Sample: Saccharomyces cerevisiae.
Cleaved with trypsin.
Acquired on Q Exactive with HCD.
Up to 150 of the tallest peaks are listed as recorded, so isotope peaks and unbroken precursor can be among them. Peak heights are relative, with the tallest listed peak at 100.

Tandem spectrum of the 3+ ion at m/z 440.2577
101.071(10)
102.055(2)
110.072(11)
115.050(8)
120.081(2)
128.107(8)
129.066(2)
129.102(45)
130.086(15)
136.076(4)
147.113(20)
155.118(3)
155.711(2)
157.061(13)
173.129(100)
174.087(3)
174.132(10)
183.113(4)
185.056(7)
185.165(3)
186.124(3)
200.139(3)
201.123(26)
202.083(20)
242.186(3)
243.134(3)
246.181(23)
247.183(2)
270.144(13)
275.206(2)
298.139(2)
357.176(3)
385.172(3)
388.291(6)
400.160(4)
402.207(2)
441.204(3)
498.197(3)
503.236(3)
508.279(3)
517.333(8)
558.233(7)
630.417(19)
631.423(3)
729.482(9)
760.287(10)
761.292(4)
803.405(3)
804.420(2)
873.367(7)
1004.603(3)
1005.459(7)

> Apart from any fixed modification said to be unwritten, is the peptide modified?
No reportable modification.

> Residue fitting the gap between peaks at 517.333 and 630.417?
The gap is 113.084, which matches leucine or isoleucine (L/I), residue mass 113.084.

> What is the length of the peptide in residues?
The peptide is 12 residues long.

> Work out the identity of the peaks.
129.10 -> y1-H2O+ | 147.11 -> y1+ | 202.08 -> b2+ | 630.42 -> y5+ | 130.09 -> y1-NH3+ | 729.48 -> y6+ | 517.33 -> y4+ | 185.06 -> b2-NH3+ | 388.29 -> y3+ | 1004.60 -> y9+ | 385.17 -> b4-NH3+ | 631.42 -> y5+ 13C | 174.09 -> a2+ | 275.21 -> y2+ | 298.14 -> b3-NH3+ | 102.06 -> imm E

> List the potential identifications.
SNLSSTVLELKK
Reliability: high

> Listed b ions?
b2.

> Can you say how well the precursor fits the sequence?
The mass error is +0.7 ppm, as the calculated m/z is 440.2574.

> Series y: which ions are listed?
y1, y2, y3, y4, y5, y6 and y9.

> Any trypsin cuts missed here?
1, located after K11.